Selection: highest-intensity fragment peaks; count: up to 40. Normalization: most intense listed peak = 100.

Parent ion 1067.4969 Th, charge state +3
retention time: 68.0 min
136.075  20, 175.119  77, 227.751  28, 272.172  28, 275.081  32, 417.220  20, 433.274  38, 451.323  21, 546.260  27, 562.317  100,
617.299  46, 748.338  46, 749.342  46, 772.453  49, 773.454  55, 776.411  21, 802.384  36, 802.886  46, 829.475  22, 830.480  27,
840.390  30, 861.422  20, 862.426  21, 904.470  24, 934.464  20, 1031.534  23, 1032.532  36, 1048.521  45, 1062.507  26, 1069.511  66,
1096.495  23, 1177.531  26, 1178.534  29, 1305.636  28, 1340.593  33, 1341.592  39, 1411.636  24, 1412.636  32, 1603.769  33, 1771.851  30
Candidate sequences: {"(tmtpro)-QEPLGSDSEGVNC(cam)LAYDEAIMAQQDR": 0.90}
Mods: a TMTpro tag on the N-terminus and carbamidomethylation on C13
Elemental formula: C126[13C]7H211N35[15N]2O50S2
Calculated monoisotopic mass: 3199.4722 Da
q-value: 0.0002
From protein: Ubiquitin thioesterase OTUB1 (OTUB1, Q96FW1)
Protein positions: 11-36
Species: Homo sapiens
Residues the ladder does not order: P3-L4, S6-D7, S8-A19, Q23-D25
Peaks accounted for:
ion	m/z
imm(Y)	136.08
y1	175.12
b1	433.27
y4	546.26
b2	562.32
y5	617.30
y6	748.34
b4	772.45
b5	829.48
y7	861.42
y7 M+1	862.43
b7	1031.53

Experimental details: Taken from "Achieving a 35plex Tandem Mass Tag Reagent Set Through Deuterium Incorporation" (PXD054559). The sample is from Homo sapiens. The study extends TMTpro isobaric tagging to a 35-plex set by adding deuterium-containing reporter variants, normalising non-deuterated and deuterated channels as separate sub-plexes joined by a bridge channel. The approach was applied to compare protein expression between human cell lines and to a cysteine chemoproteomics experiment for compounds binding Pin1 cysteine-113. The peptides result from digestion with trypsin. Acquired with HCD fragmentation.